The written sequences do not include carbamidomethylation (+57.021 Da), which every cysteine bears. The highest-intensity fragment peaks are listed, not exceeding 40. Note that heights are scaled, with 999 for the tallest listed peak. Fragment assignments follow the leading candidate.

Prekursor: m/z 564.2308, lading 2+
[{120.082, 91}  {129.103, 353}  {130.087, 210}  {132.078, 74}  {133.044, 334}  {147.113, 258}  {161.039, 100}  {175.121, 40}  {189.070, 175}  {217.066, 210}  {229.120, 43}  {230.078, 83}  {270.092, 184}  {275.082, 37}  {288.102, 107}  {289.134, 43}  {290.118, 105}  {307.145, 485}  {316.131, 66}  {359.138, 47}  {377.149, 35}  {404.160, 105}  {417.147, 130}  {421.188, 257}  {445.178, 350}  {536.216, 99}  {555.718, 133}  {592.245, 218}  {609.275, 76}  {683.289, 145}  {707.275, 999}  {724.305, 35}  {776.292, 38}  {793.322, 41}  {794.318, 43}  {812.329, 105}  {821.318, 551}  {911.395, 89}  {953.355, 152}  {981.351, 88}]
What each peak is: b(6)+ 707.275, b(7)+ 821.318, y(2)+ 307.145, y(1)-H2O+ 129.103, b(4)+ 445.178, imm(C(cam)) 133.044, y(1)+ 147.113, y(3)+ 421.188, b(5)+ 592.245, b(2)+ 217.066, y(1)-NH3+ 130.087, a(2)+ 189.070, a(8)+ 953.355, y(5)+ 683.289, parent-NH3++ 555.718, y(3)-NH3+ 404.160, y(2)-NH3+ 290.118, y(6)+ 812.329, y(4)+ 536.216, imm(F) 120.082, y(7)+ 911.395, b(8)+ 981.351, int. DN 230.078, b(3)+ 316.131, int. VE 229.120, y(6)-H2O+ 794.318, y(2)-H2O+ 289.134, a(7)+ 793.322, int. NC 275.082, int. FDN 377.149
Proposed sequence: M[+15.9949]S[-18.0106]VEFDNCK
Conf.: 0.90
Modified residues: oxidation on M1 and dehydration on S2
Chemical formula: C46H70N12O17S2
Calculated monoisotopic mass: 1126.4423 Da
Precursor error: +4.2 ppm
Intensity explained: 88%
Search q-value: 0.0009
Observed mass: 1126.447 Da

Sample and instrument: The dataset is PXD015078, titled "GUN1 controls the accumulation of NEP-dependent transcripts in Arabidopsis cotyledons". The sample material stems from Arabidopsis thaliana. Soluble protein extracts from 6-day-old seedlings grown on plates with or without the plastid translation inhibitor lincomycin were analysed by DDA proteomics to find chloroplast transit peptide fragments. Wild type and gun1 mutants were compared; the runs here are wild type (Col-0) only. Conditions of this sample: strain: Col-0; genotype: wild type; material: seedlings (cotyledons); treatment: none (no lincomycin); time: 6 days after sowing; extract: soluble protein fraction. The proteins were cleaved with trypsin. Acquisition instrument: Q Exactive.